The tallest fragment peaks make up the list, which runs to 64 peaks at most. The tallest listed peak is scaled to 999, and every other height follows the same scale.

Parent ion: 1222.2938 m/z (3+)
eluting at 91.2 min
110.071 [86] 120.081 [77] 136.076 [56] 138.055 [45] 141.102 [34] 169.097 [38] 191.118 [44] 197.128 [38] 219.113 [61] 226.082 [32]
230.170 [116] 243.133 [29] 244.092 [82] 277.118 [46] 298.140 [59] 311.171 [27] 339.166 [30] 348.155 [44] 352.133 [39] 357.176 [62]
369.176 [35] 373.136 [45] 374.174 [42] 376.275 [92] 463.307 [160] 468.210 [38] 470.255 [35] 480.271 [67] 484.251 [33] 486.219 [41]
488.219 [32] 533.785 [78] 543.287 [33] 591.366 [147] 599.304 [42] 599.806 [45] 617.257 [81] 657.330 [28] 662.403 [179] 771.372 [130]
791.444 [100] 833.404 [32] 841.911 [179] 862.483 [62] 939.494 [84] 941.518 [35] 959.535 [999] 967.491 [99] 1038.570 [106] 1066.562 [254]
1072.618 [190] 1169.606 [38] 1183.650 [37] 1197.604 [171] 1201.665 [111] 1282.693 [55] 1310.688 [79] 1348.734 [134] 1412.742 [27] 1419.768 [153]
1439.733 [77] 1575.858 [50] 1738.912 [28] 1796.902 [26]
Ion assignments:
376.275,y1+ +K[TMT6plex]
463.307,y2+ +S
591.366,y3+ +Q
662.403,y4+ +A
791.444,y5+ +E
862.483,y6+ +A
959.535,y7+ +P
480.271,y7++
1072.618,y8+ +L
1201.665,y9+ +E
1348.734,y10+ +F
1419.768,y11+ +A
1575.858,y13+ +GV
1738.912,y14+ +Y
543.287,b5+
657.330,b6+ +N
771.372,b7+ +N
967.491,b9+ +PV
484.251,b9++
1066.562,b10+ +V
533.785,b10++
1197.604,b11+ +M
599.304,b11++
1310.688,b12+ +L
1439.733,b13+ +E
841.911,b15++ +NE
941.518,y7-H2O+
1183.650,y9-H2O+
833.404,b15-NH3++
939.494,a9+
1038.570,a10+
1169.606,a11+
1282.693,a12+
141.102,int PA-CO
169.097,int PA
191.118,int AF-CO
197.128,int PV
219.113,int AF
226.082,int EN-H2O
243.133,int LE
244.092,int EN
277.118,int FE
298.140,int PAE
311.171,int NPV
339.166,int LEN-H2O
348.155,int AFE
352.133,int MYG
357.176,int LEN
369.176,int PAEA
373.136,int ENE
374.174,int MLE
486.219,int LENE
488.219,int MLEN
120.081,imm. F
136.076,imm. Y
230.170,whole tag
599.806,b11++ iso1
First choice: SAIRDNNPVVMLENELMYGVAFELPAEAQSK[TMT6plex] 99%
Chemical formula: C158[13C]4H259N40[15N]O51S2; Error: +3.2 ppm; Intensity explained: 94%; Backbone bonds with an ion: 22 of 30; Organism: Mus musculus; Measured neutral mass: 3663.860 Da; Residues the ladder does not order: S1-D5, P8-V9, N14-E15, L16-M17, G19-V20

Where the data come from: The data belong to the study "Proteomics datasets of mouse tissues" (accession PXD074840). The biological material was derived from Mus musculus. Experimental condition: strain: C57BL/6N; sex: male and female mixed in TMT set. Cleavage enzyme: trypsin. Instrument: Orbitrap Exploris 240; fragmentation: HCD.